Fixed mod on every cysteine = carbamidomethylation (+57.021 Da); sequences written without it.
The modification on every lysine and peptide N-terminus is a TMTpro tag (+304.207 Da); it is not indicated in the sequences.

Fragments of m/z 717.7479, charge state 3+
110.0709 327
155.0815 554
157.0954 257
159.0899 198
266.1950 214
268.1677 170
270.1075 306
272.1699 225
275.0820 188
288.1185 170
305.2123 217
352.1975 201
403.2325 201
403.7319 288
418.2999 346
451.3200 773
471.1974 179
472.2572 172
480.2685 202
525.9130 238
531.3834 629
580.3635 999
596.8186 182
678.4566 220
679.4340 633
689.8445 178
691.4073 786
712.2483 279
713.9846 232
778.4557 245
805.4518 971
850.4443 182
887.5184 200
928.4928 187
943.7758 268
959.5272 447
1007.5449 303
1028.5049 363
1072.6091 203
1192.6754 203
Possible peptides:
* LLCNPGLADTIVEK (99%)
Mods: only the fixed ones; Calculated monoisotopic mass: 2150.2266 Da; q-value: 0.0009; Taxon: Homo sapiens; Neutral mass: 2150.222 Da; Specificity: one end was not made by the enzyme; Order taken from the database: P5-G6, A8-I11
Peak annotations:
  580.3635 y2
  805.4518 b4
  691.4073 b3
  451.3200 y1
  679.4340 y3
  531.3834 b2
  155.0815 internal PG
  959.5272 b6
  418.2999 b1
  270.1075 internal ADT-H2O
  305.2123 cleaved tag
  1072.6091 b7
  275.0820 internal CN
  288.1185 internal ADT
  268.1677 internal PGL

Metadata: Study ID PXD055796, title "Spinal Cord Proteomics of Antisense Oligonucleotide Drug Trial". Species of origin: Homo sapiens. Urea lysis, LysC/trypsin digestion, HLB desalting, TMT labelling with a pooled internal standard per batch, high-pH reversed-phase offline fractionation, nano C18 180-min gradient, data-dependent HCD MS/MS on Orbitrap Astral. Sample details: run type: fraction series; material: spinal cord tissue; extract: high-pH reversed-phase peptide fraction; fraction: 05. The enzyme used for digestion was trypsin. Precursors were fragmented using HCD; instrument: Orbitrap Astral.